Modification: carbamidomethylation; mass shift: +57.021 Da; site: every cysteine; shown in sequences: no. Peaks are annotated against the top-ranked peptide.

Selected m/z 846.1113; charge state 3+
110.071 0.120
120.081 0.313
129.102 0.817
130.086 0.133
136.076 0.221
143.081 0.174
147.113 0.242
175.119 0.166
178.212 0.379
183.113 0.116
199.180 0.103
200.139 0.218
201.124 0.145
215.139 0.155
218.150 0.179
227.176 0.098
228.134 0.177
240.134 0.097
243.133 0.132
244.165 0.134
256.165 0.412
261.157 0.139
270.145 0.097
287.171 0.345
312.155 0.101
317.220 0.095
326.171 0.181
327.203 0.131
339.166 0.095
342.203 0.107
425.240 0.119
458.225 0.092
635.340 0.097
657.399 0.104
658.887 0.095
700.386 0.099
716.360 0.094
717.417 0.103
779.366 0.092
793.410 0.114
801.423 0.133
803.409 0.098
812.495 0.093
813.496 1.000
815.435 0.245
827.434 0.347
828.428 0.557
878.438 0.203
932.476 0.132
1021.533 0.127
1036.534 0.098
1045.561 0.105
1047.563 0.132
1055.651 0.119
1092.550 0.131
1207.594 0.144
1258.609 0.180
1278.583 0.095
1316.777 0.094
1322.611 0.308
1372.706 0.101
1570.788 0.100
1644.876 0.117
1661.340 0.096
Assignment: no reliable match
Measured neutral mass: 2535.312 Da

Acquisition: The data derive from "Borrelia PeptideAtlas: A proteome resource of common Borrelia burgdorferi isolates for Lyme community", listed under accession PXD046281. Origin (species): Borreliella burgdorferi. Recorded for this sample: run type: fraction series; strain: B31-5A4; extract: total proteome, high pH reversed-phase fractionation; fraction: fraction 11.